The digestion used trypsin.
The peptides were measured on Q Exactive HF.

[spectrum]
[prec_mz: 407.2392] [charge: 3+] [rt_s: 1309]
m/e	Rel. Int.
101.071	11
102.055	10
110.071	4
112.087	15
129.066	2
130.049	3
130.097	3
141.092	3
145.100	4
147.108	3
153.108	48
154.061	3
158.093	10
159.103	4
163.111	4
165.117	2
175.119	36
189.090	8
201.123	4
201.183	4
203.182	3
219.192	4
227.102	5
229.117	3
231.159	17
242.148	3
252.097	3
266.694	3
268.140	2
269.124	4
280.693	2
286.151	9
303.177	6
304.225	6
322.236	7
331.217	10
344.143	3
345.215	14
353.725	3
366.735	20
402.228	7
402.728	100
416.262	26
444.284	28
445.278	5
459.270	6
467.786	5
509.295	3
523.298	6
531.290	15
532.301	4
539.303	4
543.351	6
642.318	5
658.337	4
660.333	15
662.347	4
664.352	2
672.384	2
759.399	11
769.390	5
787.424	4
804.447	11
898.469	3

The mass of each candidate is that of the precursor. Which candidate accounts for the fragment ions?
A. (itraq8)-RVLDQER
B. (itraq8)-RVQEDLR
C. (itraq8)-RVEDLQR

Candidate C: (itraq8)-RVEDLQR. How many b and y ions does each candidate match? 6 for A, 6 for B and 13 for C.

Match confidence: 99%
Fragment annotation: b4++ (402.728) | y1+ (175.119) | y3+ (416.262) | b1++ (231.159) | imm. R-NH3 (112.087) | y5+ (660.333) | y4+ (531.290) | b3++ (345.215) | b4+ (804.447) | imm. Q (101.071) | y6+ (759.399) | imm. E (102.055) | y1-NH3+ (158.093) | y2-NH3+ (286.151) | b6++ (523.298) | b5++ (459.270) | b2-NH3+ (543.351) | y2+ (303.177) | y5-H2O+ (642.318) | b4-NH3+ (787.424) | int(VE-CO) (201.123) | int(VE) (229.117) | int(LQ) (242.148) | int(VED) (344.143) | b2++ (280.693)